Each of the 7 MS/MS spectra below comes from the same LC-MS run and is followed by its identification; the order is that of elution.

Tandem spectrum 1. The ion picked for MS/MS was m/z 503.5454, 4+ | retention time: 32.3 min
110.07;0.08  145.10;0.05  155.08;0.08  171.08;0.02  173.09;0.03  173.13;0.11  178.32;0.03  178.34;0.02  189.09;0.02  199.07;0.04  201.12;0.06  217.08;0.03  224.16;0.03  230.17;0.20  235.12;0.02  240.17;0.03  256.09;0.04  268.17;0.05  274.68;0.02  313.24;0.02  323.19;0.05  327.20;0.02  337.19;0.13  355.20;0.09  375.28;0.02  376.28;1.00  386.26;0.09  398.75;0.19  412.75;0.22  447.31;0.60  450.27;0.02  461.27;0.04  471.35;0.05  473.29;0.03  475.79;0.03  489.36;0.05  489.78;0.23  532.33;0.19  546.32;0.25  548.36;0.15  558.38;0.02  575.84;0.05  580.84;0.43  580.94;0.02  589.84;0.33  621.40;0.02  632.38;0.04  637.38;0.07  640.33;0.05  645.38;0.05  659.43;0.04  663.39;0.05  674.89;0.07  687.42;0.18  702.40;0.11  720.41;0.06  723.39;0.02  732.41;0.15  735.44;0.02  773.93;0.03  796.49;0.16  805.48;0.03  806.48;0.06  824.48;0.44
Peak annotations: H immonium at 110.07, int(TA-CO) at 145.10, int(PG) at 155.08, int(TA) at 173.09, int(LS-CO) at 173.13, int(SE-CO) at 189.09, int(SE-H2O) at 199.07, int(LS) at 201.12, int(SE) at 217.08, y2 2+ at 224.16, intact tag at 230.17, int(HP) at 235.12, int(PGL) at 268.17, y3 2+ at 274.68, y4-H2O 2+ at 323.19, int(PGLS) at 355.20, y1 at 376.28, b5 2+ at 412.75, y2 at 447.31, b6 2+ at 461.27, b2 at 471.35, b7 2+ at 489.78, b8 2+ at 546.32, y3 at 548.36, b3 at 558.38, b9-H2O 2+ at 580.84, b9 2+ at 589.84, b10-H2O 2+ at 637.38, y4-H2O at 645.38, a4 at 659.43, y4 at 663.39, b11 2+ at 674.89, b4 at 687.42, y5-H2O at 702.40, y5 at 720.41, b12-H2O 2+ at 723.39, b12 2+ at 732.41, b13-H2O 2+ at 773.93, a5 at 796.49, b5 at 824.48
Call: IK[TMT6plex]SEHPGLSIGDTAK[TMT6plex] - secure
Mass error: +0.5 ppm; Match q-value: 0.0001; Observed mass: 2010.152 Da

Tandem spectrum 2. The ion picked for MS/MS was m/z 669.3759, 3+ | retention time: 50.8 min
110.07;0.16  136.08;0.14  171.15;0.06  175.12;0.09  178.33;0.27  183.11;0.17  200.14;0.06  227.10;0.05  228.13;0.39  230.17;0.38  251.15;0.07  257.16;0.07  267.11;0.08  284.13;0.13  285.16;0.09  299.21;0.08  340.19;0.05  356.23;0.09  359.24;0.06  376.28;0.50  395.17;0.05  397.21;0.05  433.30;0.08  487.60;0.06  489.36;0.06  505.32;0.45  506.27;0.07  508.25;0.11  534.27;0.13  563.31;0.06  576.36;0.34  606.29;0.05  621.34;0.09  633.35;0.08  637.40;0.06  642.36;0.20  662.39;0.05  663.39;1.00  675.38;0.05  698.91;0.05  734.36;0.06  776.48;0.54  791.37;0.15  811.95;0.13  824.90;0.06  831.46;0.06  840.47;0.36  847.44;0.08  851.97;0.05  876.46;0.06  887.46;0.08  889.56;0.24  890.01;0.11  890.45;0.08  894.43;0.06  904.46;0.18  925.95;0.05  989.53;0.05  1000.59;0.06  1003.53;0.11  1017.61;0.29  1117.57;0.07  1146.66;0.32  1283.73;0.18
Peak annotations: H immonium at 110.07, a3 at 200.14, int(PE) at 227.10, b3 at 228.13, intact tag at 230.17, int(LH) at 251.15, int(HE) at 267.11, int(GPE) at 284.13, int(PEL) at 340.19, y1 at 376.28, int(HEQ) at 395.17, int(GPEL) at 397.21, y2 at 505.32, int(LHEQ) at 508.25, y3 at 576.36, int(PELHE) at 606.29, y9 2+ at 642.36, y4 at 663.39, y10 2+ at 698.91, y5 at 776.48, y12 2+ at 811.95, y13-H2O 2+ at 831.46, y13 2+ at 840.47, y6 at 889.56, y14 2+ at 890.01, y7-NH3 at 1000.59, y7 at 1017.61, b11 at 1117.57, y8 at 1146.66, y9 at 1283.73
Call: AGVVGPELHEQLLSAEK[TMT6plex] - secure
Mass error: +0.6 ppm; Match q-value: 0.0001; Observed mass: 2005.106 Da

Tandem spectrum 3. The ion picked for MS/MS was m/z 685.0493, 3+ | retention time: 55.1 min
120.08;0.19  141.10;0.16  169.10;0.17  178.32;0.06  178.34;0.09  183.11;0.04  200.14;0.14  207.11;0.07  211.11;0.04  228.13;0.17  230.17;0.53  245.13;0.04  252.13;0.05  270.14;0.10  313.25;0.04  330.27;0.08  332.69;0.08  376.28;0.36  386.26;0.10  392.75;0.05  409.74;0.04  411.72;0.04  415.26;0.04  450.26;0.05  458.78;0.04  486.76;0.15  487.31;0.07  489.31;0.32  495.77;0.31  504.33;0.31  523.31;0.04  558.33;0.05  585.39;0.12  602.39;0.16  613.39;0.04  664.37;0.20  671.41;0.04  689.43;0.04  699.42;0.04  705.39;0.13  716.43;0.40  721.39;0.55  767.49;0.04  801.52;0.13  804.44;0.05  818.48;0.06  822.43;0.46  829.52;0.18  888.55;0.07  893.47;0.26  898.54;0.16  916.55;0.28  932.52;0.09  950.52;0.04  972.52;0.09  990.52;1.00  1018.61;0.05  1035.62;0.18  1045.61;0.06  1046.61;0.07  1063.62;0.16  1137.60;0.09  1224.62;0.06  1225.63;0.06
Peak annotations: F immonium at 120.08, int(PA-CO) at 141.10, int(PA) at 169.10, int(LN-CO) at 200.14, int(LN) at 228.13, intact tag at 230.17, int(FP) at 245.13, int(PAT-H2O) at 252.13, int(PAT) at 270.14, y3 2+ at 332.69, y1 at 376.28, y5 2+ at 411.72, b5 2+ at 415.26, b6-NH3 2+ at 450.26, b6 2+ at 458.78, y7-H2O 2+ at 486.76, y2-NH3 at 487.31, b2 at 489.31, y7 2+ at 495.77, y2 at 504.33, b7-H2O 2+ at 523.31, int(K[TMT6plex]LN) at 585.39, b3 at 602.39, y3 at 664.37, b4 at 716.43, y4 at 721.39, a5 at 801.52, y5 at 822.43, b5 at 829.52, a6 at 888.55, y6 at 893.47, b6-H2O at 898.54, b6 at 916.55, y7-H2O at 972.52, y7 at 990.52, a7 at 1035.62, b7-H2O at 1045.61, b7-H2O M+1 at 1046.61, b7 at 1063.62, y8 at 1137.60, y9 at 1224.62, y9 M+1 at 1225.63
Call: MK[TMT6plex]LNISFPATGC[Carbamidomethyl]QK[TMT6plex] - secure
Mass error: -0.2 ppm; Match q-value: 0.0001; Observed mass: 2052.126 Da

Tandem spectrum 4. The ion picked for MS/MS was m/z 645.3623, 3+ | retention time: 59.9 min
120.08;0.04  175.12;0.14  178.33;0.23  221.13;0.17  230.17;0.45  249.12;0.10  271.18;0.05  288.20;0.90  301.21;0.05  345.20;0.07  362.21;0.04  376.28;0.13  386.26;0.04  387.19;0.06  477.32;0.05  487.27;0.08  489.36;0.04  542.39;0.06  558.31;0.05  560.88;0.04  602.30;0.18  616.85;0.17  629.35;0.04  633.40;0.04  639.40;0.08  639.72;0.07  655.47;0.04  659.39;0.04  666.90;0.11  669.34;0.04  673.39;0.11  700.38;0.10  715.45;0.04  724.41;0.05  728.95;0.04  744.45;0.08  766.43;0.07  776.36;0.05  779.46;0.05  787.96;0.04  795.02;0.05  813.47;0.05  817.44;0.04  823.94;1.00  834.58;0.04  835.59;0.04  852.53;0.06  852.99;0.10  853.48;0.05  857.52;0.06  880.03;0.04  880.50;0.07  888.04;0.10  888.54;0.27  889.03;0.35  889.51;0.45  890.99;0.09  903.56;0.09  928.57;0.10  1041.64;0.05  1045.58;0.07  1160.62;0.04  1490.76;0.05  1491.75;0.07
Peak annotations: y1 at 175.12, intact tag at 230.17, y2-NH3 at 271.18, y2 at 288.20, b1 at 301.21, b3 at 487.27, b4 at 602.30, b8 2+ at 616.85, y9 2+ at 666.90, b9 2+ at 673.39, y10 2+ at 724.41, b10 2+ at 766.43, b6 at 776.36, y12 2+ at 817.44, b11 2+ at 823.94, b12 2+ at 880.50, y6-H2O at 1041.64
Call: [TMT6plex]-AADDSSVK[TMT6plex]LWDLR - secure
Mass error: -1.2 ppm; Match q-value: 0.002; Observed mass: 1933.065 Da

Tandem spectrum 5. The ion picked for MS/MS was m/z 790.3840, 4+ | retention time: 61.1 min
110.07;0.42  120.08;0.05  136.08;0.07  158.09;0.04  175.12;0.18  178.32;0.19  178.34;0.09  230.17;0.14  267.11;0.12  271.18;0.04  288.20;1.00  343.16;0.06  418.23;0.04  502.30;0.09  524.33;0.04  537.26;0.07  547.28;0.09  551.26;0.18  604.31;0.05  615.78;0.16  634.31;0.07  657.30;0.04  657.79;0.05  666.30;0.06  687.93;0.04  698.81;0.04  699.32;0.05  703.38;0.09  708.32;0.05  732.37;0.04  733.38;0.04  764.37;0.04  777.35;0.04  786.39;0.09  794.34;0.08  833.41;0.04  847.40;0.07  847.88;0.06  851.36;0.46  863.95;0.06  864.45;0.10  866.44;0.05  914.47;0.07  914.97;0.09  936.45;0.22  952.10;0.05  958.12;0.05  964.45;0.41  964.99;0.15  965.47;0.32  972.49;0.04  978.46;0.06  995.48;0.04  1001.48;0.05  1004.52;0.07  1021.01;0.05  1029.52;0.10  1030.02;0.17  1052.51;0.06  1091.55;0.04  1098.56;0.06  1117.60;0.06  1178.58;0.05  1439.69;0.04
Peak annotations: H immonium at 110.07, F immonium at 120.08, y1-NH3 at 158.09, y1 at 175.12, intact tag at 230.17, int(HE) at 267.11, y2-NH3 at 271.18, y2 at 288.20, b2 at 418.23, y4 at 502.30, b3 at 547.28, b8 2+ at 551.26, b9 2+ at 615.78, b4 at 634.31, b10-H2O 2+ at 657.30, b10-H2O 2+ M+1 at 657.79, b10 2+ at 666.30, y16 3+ at 732.37, y6 at 777.35, b5 at 794.34, b6 at 851.36, y12 2+ at 863.95, y12 2+ M+1 at 864.45, y13 2+ at 914.47, y13 2+ M+1 at 914.97, a7 at 936.45, y22 3+ at 958.12, b7 at 964.45, y14 2+ at 964.99, b22 3+ at 995.48, y15-NH3 2+ at 1021.01, y15 2+ at 1029.52, y15 2+ M+1 at 1030.02, y7-NH3 at 1117.60
Call: [TMT6plex]-GMESC[Carbamidomethyl]GIHETTFNSIMK[TMT6plex]C[Carbamidomethyl]DVDIR - secure
Mass error: -0.0 ppm; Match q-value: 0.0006; Observed mass: 3157.507 Da

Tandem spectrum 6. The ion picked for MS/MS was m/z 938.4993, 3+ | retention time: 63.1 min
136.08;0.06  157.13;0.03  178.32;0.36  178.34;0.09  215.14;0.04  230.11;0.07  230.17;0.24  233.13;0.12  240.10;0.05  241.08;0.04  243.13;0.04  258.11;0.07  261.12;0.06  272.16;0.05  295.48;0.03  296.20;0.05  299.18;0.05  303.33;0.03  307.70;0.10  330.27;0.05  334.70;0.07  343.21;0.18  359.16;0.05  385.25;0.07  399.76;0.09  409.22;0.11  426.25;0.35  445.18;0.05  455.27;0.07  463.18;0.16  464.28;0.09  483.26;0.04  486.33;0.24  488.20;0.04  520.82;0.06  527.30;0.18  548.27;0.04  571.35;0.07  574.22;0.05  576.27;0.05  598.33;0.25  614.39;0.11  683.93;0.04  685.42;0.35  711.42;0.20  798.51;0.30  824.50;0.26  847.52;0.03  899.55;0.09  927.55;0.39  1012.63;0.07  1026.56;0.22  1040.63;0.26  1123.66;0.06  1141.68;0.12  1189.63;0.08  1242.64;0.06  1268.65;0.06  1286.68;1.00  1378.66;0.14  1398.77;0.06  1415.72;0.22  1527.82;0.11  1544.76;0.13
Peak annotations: Y immonium at 136.08, int(LT) at 215.14, int(TQ) at 230.11, intact tag at 230.17, int(PY-CO) at 233.13, int(QE-H2O) at 240.10, int(IE) at 243.13, int(QE) at 258.11, int(PY) at 261.12, b3-NH3 2+ at 299.18, b3 2+ at 307.70, a1 at 330.27, b4-NH3 2+ at 334.70, b4 2+ at 343.21, int(TQE) at 359.16, b5 2+ at 399.76, y4-NH3 at 409.22, y4 at 426.25, b6-H2O 2+ at 455.27, int(PYSD) at 463.18, b6 2+ at 464.28, b2 at 486.33, int(TQEE) at 488.20, b7 2+ at 520.82, y5 at 527.30, b8 2+ at 571.35, int(PYSDI) at 576.27, y6 at 598.33, b3 at 614.39, b4 at 685.42, y7 at 711.42, b5 at 798.51, y8 at 824.50, a6 at 899.55, b6 at 927.55, y10 at 1026.56, b7 at 1040.63, b8-H2O at 1123.66, b8 at 1141.68, y11 at 1189.63, y12 at 1286.68, b10 at 1398.77, y13 at 1415.72, b11 at 1527.82, y14 at 1544.76
Call: K[TMT6plex]QQAIELTQEEPYSDIIATPGPR - secure
Mass error: -1.7 ppm; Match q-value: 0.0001; Observed mass: 2812.476 Da

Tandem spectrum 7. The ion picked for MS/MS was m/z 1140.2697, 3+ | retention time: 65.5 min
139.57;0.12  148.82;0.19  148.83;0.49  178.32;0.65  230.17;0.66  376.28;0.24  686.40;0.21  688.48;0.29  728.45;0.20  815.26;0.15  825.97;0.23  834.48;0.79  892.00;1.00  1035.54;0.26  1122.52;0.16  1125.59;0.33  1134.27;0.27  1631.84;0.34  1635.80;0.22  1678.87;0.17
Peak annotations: intact tag at 230.17, y1 at 376.28, y3 at 686.40, b2 at 688.48, b8 2+ at 728.45, b10-NH3 2+ at 825.97, b10 2+ at 834.48, b11 2+ at 892.00, y6 at 1035.54, prec-NH3 3+ at 1134.27, y11 at 1635.80
Call: [TMT6plex]-TK[TMT6plex]PIWTRNPDDITQEEYGEFYK[TMT6plex] via the M+1 peak - probable
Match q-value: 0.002; Observed mass: 3417.787 Da (M+1 peak)

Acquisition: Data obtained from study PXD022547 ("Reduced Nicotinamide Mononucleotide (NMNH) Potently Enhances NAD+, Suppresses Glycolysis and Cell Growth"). Origin (species): Homo sapiens. Recorded for this sample: material: cultured cells. Cleavage enzyme: trypsin. Acquisition details: instrument Orbitrap Fusion Lumos, fragmentation HCD.